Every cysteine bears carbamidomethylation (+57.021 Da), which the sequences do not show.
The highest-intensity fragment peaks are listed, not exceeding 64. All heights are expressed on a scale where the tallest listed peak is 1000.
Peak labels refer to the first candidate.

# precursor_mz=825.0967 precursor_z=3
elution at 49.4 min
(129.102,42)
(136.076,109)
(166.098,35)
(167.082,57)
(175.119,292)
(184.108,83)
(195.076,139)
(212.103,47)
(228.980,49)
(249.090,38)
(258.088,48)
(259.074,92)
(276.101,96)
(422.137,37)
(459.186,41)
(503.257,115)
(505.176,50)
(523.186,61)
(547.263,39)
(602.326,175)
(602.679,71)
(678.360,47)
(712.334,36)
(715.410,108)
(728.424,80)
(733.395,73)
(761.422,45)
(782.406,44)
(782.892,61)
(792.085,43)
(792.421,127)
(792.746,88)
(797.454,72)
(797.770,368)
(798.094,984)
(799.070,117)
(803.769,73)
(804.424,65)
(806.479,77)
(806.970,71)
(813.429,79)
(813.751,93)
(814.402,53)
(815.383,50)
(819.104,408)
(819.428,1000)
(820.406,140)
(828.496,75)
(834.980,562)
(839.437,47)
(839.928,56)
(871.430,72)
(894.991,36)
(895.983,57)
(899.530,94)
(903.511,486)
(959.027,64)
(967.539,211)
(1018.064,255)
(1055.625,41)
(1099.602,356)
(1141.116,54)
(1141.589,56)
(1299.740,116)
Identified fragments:
175.119 y1 +R
503.257 y5
602.326 y6 +V
715.410 y7 +I
828.496 y8 +L
899.530 y9 +A
1055.625 y11 +GV
1299.740 y13 +PF
728.424 y14++ +R
806.479 y16++ +GV
834.980 y17++ +G
903.511 y18++ +H
967.539 y19++ +Q
1018.064 y20++ +T
1099.602 y21++ +Y
733.395 y21+++
782.406 y22+++ +M(+15.99)
276.101 b2 +QM(+15.99)
894.991 y18-NH3++
959.027 y19-NH3++
212.103 b2-CH4SO
258.088 b2-H2O
259.074 b2-NH3
422.137 b3-NH3
523.186 b4-NH3
814.402 b15-H2O++
871.430 b16-NH3++
803.769 precursor-CH4SO+++
819.428 precursor-NH3+++
136.076 Imm-Y
Putative IDs: {"QM(+15.99)YTQHGGVRPFGVALIVGGVDR": 0.99}
Modified residues: oxidation on M2
Theoretical neutral mass: 2472.2696 Da
Mass error: -0.5 ppm
Intensity explained: 57%
Backbone bonds with an ion: 16 of 22
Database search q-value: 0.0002
Neutral mass: 2472.268 Da

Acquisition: Sample details: organism: Metallosphaera javensis and Candidatus Micrarchaeota ARM-1; material: whole cells; treatment: co-culture with symbiont ARM-1. Protease for the digest: trypsin. The fragmentation method was HCD, and the measurements were made on Orbitrap Exploris 480.